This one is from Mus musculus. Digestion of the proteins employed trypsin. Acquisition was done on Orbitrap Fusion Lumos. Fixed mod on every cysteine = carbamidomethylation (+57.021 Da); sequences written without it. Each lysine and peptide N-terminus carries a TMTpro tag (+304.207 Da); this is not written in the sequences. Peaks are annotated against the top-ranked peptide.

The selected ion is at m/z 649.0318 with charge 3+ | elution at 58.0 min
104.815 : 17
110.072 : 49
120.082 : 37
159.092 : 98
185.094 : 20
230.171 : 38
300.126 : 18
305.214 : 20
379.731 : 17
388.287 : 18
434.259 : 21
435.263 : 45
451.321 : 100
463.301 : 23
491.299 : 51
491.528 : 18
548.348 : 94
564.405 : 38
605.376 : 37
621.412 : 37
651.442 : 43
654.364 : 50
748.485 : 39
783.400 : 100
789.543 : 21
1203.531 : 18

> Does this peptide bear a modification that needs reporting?
No modifications to list.

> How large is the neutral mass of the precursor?
The expression (m/z − 1.00728) × 3 evaluates to 1944.074 Da.

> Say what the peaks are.
159.092 Imm-W | 185.094 int. PS | 305.214 tag ion | 451.321 y1 | 463.301 a1 | 491.299 b1 | 564.405 y2 | 651.442 y3 | 654.364 b2 | 748.485 y4 | 783.400 b3

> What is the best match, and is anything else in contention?
WYEWLDPSIK (99%)

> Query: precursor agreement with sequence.
Referenced to the computed m/z of 649.0287, the error is +4.8 ppm.

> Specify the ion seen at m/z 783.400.
At m/z 783.400 the ion is b3, which denotes the first 3 residues (WYE), charge 1+.